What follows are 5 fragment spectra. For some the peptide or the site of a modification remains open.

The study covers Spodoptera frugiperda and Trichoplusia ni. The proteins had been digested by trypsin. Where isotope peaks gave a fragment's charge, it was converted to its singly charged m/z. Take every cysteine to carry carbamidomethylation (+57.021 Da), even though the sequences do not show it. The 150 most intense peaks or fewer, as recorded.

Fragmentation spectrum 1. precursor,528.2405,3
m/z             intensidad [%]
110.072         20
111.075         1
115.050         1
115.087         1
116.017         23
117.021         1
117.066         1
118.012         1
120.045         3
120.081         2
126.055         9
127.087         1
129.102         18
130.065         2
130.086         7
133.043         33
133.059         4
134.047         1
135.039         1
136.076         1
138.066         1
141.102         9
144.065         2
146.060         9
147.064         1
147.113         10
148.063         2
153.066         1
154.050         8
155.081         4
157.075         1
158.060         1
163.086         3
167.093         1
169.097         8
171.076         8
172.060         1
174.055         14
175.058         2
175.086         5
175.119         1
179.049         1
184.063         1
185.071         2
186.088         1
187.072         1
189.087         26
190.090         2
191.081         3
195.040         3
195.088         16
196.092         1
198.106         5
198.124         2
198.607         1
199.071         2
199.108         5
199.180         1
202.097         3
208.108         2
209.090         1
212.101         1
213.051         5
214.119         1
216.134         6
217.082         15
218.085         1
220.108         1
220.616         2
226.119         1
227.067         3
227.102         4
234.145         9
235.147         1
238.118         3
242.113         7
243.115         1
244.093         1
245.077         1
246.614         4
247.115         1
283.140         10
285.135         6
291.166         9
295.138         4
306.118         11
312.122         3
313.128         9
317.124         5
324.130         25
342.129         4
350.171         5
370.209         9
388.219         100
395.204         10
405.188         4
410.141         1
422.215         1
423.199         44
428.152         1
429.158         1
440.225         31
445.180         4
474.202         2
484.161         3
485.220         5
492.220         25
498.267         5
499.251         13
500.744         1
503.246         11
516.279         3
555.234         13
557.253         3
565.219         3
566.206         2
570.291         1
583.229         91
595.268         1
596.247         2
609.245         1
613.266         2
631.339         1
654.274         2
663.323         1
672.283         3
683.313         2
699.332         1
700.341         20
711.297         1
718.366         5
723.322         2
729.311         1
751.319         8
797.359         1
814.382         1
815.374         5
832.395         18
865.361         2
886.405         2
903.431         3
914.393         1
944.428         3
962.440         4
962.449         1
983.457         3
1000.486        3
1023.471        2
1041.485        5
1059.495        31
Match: HGEVCPANW[+15.9949]QPGSK 90%
Modifications: oxidation on W9
Precursor mass error: +0.2 ppm
Order not shown by the fragments: none
Ions assigned: [(110.072, "immonium H"), (111.075, "immonium H iso1"), (127.087, "int PG-28"), (129.102, "y_1-18"), (130.086, "y_1-17"), (133.043, "immonium C(cam)"), (134.047, "immonium C(cam) iso1"), (141.102, "int PA-28"), (147.113, "y_1"), (155.081, "int PG"), (167.093, "a_2"), (169.097, "int PA"), (186.088, "int AN"), (187.072, "int GE"), (195.088, "b_2"), (196.092, "b_2 iso1"), (198.124, "int QP-28"), (212.101, "b_4^2"), (216.134, "y_2-18"), (226.119, "int QP"), (234.145, "y_2"), (235.147, "y_2 iso1"), (242.113, "int PGS"), (243.115, "int PGS iso1"), (283.140, "int PAN"), (291.166, "y_3"), (306.118, "b_3-18"), (317.124, "int NW[+15.9949]"), (324.130, "b_3"), (370.209, "y_4-18"), (388.219, "y_4"), (395.204, "a_4"), (405.188, "b_4-18"), (423.199, "b_4"), (445.180, "int NW[+15.9949]Q"), (498.267, "y_5-18"), (499.251, "y_5-17"), (500.744, "y_9^2"), (516.279, "y_5"), (555.234, "a_5"), (565.219, "b_5-18"), (583.229, "b_5"), (700.341, "y_6-18"), (723.322, "y_13^2"), (751.319, "b_7"), (814.382, "y_7-18"), (815.374, "y_7-17"), (832.395, "y_7"), (865.361, "b_8"), (886.405, "y_8-17"), (903.431, "y_8"), (983.457, "y_9-17"), (1000.486, "y_9")]

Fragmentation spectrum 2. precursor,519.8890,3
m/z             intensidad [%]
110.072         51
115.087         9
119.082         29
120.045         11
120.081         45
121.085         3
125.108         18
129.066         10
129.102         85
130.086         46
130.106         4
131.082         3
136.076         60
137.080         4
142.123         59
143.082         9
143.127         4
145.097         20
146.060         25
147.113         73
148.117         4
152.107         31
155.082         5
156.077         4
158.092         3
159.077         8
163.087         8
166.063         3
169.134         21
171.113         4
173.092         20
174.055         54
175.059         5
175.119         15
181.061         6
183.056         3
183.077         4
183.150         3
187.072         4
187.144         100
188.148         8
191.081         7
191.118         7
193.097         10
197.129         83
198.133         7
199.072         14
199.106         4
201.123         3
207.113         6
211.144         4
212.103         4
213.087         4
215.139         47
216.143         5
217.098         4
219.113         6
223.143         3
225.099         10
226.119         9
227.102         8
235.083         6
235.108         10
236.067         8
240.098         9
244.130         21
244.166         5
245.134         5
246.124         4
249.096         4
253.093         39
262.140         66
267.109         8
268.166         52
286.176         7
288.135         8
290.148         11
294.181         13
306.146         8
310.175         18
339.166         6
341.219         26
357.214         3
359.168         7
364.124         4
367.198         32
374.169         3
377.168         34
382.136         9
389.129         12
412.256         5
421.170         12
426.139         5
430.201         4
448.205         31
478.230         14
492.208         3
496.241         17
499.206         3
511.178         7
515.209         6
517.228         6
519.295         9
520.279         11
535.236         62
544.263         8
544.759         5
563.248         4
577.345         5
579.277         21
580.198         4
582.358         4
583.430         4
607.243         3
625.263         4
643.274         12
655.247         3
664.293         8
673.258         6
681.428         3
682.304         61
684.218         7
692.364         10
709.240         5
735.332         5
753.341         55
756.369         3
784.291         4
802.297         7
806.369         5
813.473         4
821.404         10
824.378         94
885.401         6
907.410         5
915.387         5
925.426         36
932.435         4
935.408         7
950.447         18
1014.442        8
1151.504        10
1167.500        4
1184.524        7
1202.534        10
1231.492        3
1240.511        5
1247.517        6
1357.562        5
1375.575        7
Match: TW[+3.9949]DHEELM[+15.9949]EGYK 70%
Ions assigned: [(110.072, "immonium H"), (129.102, "y_1-18"), (130.086, "y_1-17"), (130.106, "y_1-18 iso1"), (136.076, "immonium Y"), (137.080, "immonium Y iso1"), (147.113, "y_1"), (148.117, "y_1 iso1"), (310.175, "y_2"), (367.198, "y_3"), (478.230, "y_4-18"), (496.241, "y_4"), (579.277, "y_5-64"), (625.263, "y_5-18"), (643.274, "y_5"), (655.247, "b_5-18"), (673.258, "b_5"), (692.364, "y_6-64"), (784.291, "b_6-18"), (802.297, "b_6"), (821.404, "y_7-64"), (885.401, "y_7"), (915.387, "b_7"), (950.447, "y_8-64"), (1014.442, "y_8"), (1151.504, "y_9"), (1202.534, "y_10-64")]

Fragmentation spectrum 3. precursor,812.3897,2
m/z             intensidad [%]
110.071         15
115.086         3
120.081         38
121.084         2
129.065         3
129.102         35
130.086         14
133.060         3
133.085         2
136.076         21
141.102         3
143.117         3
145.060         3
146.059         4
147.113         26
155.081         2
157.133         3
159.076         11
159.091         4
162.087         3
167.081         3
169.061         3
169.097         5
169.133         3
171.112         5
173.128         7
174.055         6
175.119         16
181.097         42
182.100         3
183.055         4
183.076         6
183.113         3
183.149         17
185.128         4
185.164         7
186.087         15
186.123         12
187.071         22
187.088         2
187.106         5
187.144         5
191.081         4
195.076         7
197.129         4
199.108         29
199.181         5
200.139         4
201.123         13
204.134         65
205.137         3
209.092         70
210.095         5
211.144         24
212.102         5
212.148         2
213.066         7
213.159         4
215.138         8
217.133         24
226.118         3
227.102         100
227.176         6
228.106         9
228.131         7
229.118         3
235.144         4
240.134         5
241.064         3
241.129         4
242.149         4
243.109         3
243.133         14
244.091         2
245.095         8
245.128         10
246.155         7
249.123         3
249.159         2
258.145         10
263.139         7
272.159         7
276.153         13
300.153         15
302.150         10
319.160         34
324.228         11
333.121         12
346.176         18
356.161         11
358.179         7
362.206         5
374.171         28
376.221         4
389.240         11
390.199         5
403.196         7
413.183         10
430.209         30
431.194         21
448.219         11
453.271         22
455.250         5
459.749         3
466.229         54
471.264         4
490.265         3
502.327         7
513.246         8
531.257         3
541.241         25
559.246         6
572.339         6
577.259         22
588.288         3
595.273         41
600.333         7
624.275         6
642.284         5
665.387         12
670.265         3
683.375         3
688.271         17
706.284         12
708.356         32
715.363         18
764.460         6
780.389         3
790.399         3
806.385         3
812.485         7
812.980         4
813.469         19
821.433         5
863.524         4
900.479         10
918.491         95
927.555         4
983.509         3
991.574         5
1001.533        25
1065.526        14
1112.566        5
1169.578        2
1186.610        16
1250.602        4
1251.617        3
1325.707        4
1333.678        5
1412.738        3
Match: [+27.9949]-TPFGQM[+15.9949]PLLEFDGK 85%
Modifications: formylation on the N-terminus and oxidation on M6
Precursor mass error: -0.1 ppm
Order not shown by the fragments: T1-P2
Ions assigned: [(120.081, "immonium F"), (121.084, "immonium F iso1"), (129.102, "y_1-18"), (130.086, "y_1-17"), (147.113, "y_1"), (183.149, "int PL-28"), (186.087, "int GQ"), (186.123, "y_2-18"), (187.088, "int GQ iso1"), (187.106, "y_2-17"), (199.108, "a_2"), (199.181, "int LL-28"), (204.134, "y_2"), (205.137, "y_2 iso1"), (209.092, "b_2-18"), (210.095, "b_2-18 iso1"), (211.144, "int PL"), (212.148, "int PL iso1"), (215.138, "int LE-28"), (217.133, "int PF-28"), (227.102, "b_2"), (227.176, "int LL"), (228.106, "b_2 iso1"), (243.133, "int LE"), (245.095, "int M[+15.9949]P"), (245.128, "int PF"), (302.150, "int PFG"), (319.160, "y_3"), (324.228, "int PLL"), (333.121, "int GQM[+15.9949]"), (346.176, "a_3"), (356.161, "b_3-18"), (358.179, "int M[+15.9949]PL"), (374.171, "b_3"), (390.199, "int LEF"), (403.196, "a_4"), (413.183, "b_4-18"), (430.209, "int PFGQ"), (431.194, "b_4"), (448.219, "y_4-18"), (453.271, "int PLLE"), (459.749, "y_8^2"), (466.229, "y_4"), (471.264, "int M[+15.9949]PLL"), (531.257, "a_5"), (541.241, "b_5-18"), (559.246, "b_5"), (577.259, "y_5-18"), (588.288, "y_10-18^2"), (595.273, "y_5"), (600.333, "int PLLEF"), (642.284, "b_6-64"), (688.271, "b_6-18"), (706.284, "b_6"), (708.356, "y_6"), (715.363, "int PLLEFD"), (780.389, "p-64^2"), (821.433, "y_7"), (900.479, "y_8-18"), (918.491, "y_8"), (1001.533, "y_9-64"), (1065.526, "y_9"), (1186.610, "y_11-64"), (1250.602, "y_11"), (1333.678, "y_12-64")]

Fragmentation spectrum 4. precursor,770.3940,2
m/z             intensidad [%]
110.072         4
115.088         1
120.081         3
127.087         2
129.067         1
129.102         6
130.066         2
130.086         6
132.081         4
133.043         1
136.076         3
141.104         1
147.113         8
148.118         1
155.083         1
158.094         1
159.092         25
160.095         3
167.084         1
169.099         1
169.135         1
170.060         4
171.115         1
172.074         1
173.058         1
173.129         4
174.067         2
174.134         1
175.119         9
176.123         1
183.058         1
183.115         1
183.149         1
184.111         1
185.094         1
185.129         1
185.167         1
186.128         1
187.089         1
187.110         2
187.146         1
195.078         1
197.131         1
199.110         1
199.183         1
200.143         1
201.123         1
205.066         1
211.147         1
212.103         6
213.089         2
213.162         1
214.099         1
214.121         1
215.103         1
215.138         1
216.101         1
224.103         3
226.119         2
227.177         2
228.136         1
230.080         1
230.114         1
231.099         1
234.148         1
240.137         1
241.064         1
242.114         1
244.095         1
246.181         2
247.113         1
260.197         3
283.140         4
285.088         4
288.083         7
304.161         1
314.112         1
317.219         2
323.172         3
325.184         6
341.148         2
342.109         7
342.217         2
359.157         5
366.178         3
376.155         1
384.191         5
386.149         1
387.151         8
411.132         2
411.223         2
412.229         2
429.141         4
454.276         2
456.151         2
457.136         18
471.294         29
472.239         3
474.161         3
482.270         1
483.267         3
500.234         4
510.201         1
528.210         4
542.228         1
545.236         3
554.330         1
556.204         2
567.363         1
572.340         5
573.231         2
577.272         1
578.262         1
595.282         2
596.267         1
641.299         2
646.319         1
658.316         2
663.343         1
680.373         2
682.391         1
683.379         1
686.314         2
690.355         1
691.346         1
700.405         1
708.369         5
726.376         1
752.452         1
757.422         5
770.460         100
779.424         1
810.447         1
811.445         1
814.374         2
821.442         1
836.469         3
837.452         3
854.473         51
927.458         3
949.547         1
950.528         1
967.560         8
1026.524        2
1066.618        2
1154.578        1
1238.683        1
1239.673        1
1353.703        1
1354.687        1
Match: WN[+0.9840]GDVLPGQTPNIK 99%
Modifications: deamidation on N2
Precursor mass error: +0.4 ppm
Order not shown by the fragments: G3-D4, P11-N12
Ions assigned: [(127.087, "int PG-28"), (129.102, "y_1-18"), (130.086, "y_1-17"), (147.113, "y_1"), (148.118, "y_1 iso1"), (155.083, "int PG"), (159.092, "immonium W"), (160.095, "immonium W iso1"), (173.058, "int N[+0.9840]G"), (183.149, "int LP-28"), (185.167, "int VL-28"), (187.110, "int DV-28"), (199.110, "int TP"), (211.147, "int LP"), (212.103, "int PN"), (213.162, "int VL"), (215.103, "int DV"), (228.136, "int NI"), (230.114, "int QT"), (260.197, "y_2"), (283.140, "int PGQ"), (285.088, "b_2-17"), (288.083, "int N[+0.9840]GD"), (342.109, "b_3-17"), (384.191, "int PGQT"), (387.151, "int N[+0.9840]GDV"), (456.151, "b_4-18"), (457.136, "b_4-17"), (471.294, "y_4"), (474.161, "b_4"), (545.236, "a_5"), (554.330, "y_5-18"), (556.204, "b_5-17"), (572.340, "y_5"), (573.231, "b_5"), (595.282, "int PGQTPN"), (658.316, "a_6"), (682.391, "y_6-18"), (683.379, "y_6-17"), (686.314, "b_6"), (700.405, "y_6"), (757.422, "y_7"), (836.469, "y_8-18"), (837.452, "y_8-17"), (854.473, "y_8"), (949.547, "y_9-18"), (950.528, "y_9-17"), (967.560, "y_9"), (1066.618, "y_10"), (1238.683, "y_12"), (1353.703, "y_13")]

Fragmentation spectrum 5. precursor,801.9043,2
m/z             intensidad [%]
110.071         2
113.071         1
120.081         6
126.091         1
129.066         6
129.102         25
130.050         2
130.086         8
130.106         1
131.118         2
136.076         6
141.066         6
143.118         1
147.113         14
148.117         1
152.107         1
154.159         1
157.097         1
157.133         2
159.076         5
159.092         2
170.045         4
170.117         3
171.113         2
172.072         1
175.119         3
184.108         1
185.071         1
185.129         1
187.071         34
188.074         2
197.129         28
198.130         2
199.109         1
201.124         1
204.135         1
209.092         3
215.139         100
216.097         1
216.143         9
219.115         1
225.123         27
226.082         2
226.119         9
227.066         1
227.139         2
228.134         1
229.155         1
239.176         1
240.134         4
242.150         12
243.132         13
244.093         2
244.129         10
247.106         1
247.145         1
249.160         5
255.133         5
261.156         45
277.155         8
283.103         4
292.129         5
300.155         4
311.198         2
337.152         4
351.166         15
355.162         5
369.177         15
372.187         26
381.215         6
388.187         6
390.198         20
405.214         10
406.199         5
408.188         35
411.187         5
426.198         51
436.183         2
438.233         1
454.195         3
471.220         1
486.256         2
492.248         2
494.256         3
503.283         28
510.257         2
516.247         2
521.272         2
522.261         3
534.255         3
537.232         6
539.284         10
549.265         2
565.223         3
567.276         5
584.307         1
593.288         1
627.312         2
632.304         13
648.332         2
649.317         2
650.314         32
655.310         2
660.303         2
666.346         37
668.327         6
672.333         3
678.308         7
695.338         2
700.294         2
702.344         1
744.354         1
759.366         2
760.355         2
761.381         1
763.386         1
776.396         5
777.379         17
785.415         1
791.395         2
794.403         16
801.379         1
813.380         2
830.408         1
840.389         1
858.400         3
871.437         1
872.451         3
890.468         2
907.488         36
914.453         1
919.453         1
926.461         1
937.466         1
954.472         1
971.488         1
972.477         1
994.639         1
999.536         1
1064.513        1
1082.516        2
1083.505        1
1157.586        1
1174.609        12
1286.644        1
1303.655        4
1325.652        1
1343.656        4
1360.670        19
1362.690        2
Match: ELGED[-18.0106]GILQYLENK 85%
Modifications: dehydration on D5
Precursor mass error: +0.2 ppm
Order not shown by the fragments: E1-L2, D5-I7
Ions assigned: [(129.102, "y_1-18"), (130.086, "y_1-17"), (130.106, "y_1-18 iso1"), (136.076, "immonium Y"), (143.118, "int LG-28"), (147.113, "y_1"), (148.117, "y_1 iso1"), (159.076, "int GE-28"), (171.113, "int LG"), (187.071, "int GE"), (188.074, "int GE iso1"), (215.139, "a_2"), (216.097, "int EN-28"), (216.143, "a_2 iso1"), (225.123, "b_2-18"), (226.082, "int EN-18"), (227.066, "int ED[-18.0106]"), (242.150, "int LQ"), (243.132, "b_2"), (244.093, "int EN"), (244.129, "y_2-17"), (249.160, "int YL-28"), (261.156, "y_2"), (277.155, "int YL"), (292.129, "int QY"), (300.155, "b_3"), (372.187, "y_3-18"), (381.215, "int D[-18.0106]GIL"), (388.187, "int YLE-18"), (390.198, "y_3"), (405.214, "int LQY"), (406.199, "int YLE"), (411.187, "b_4-18"), (486.256, "y_4-17"), (503.283, "y_4"), (534.255, "int QYLE"), (565.223, "b_6-18"), (648.332, "y_5-18"), (649.317, "y_5-17"), (666.346, "y_5"), (672.333, "y_12-17^2"), (678.308, "b_7-18"), (776.396, "y_6-18"), (777.379, "y_6-17"), (791.395, "b_8-18"), (794.403, "y_6"), (890.468, "y_7-17"), (907.488, "y_7"), (919.453, "b_9-18"), (937.466, "b_9"), (1082.516, "b_10-18"), (1083.505, "b_10-17"), (1157.586, "y_10-17"), (1174.609, "y_10"), (1303.655, "y_11"), (1343.656, "y_12-17"), (1360.670, "y_12")]